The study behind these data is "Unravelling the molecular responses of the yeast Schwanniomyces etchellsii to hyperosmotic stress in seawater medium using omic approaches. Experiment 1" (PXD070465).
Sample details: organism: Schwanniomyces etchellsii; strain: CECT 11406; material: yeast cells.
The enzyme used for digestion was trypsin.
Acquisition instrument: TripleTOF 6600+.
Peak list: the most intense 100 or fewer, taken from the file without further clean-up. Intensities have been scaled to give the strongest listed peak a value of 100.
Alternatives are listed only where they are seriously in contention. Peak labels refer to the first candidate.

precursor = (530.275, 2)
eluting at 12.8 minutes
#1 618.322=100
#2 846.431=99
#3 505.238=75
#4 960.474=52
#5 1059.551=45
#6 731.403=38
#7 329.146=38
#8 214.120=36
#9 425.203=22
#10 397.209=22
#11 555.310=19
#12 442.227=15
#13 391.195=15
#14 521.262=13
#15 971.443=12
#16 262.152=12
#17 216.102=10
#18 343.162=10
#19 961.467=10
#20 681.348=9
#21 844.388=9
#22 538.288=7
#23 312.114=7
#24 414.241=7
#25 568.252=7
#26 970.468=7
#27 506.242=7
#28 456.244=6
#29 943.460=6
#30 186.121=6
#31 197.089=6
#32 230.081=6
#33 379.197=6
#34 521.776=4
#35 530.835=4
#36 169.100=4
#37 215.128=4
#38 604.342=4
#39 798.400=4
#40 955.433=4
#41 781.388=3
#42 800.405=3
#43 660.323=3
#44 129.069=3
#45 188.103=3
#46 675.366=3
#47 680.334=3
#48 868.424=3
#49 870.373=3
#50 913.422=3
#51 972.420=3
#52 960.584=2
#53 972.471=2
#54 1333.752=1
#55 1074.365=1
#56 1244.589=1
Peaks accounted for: 262.152 y2, 391.195 y3, 505.238 y4, 618.322 y5, 731.403 y6, 846.431 y7, 960.474 y8, 214.120 b2, 329.146 b3, 442.227 b4, 555.310 b5, 798.400 b7, 943.460 y8-17, 197.089 b2-17, 312.114 b3-17, 425.203 b4-17, 538.288 b5-17, 186.121 a2, 521.262 parent-18^2+, 1059.551 parent, 343.162 int NDL, 456.244 int NDLL, 506.242 y4 isotope
Proposed peptide: VNDLLNESR (99%)
Formula: C43H74N14O17
Calculated monoisotopic mass: 1058.5356 Da
Explained intensity: 79%
Residues whose order the peaks leave open: S8-R9